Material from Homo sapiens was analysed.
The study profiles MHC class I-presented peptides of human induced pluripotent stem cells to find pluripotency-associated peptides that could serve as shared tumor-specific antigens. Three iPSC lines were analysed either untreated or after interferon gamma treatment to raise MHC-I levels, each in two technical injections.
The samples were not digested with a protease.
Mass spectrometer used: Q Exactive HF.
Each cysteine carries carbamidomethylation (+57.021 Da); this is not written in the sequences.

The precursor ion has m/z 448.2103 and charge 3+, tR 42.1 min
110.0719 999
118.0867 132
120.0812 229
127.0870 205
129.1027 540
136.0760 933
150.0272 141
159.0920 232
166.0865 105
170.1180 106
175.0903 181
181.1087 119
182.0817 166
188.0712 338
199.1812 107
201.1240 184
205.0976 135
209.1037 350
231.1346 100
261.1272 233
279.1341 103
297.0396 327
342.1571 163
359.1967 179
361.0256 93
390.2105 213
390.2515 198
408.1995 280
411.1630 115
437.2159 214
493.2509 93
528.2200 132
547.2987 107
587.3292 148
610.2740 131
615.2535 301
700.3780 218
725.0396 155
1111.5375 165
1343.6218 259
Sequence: HALDKYSGEHW
Confidence in the match: 0.99
Other candidates: none
Formula: C61H83N17O18
Calculated mass: 1341.6102 Da
Precursor mass error: -0.8 ppm
Cleavages seen: 6 of 10
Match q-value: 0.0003
Taxon: Homo sapiens
Measured neutral mass: 1341.609 Da
Assignments:
y1	205.0976
y2	342.1571
y4	528.2200
y5	615.2535
b2	209.1037
b4	437.2159
b5-H2O	547.2987
a2	181.1087
internal-SGEH	411.1630
imm(H)	110.0719
imm(Y)	136.0760
imm(W)	159.0920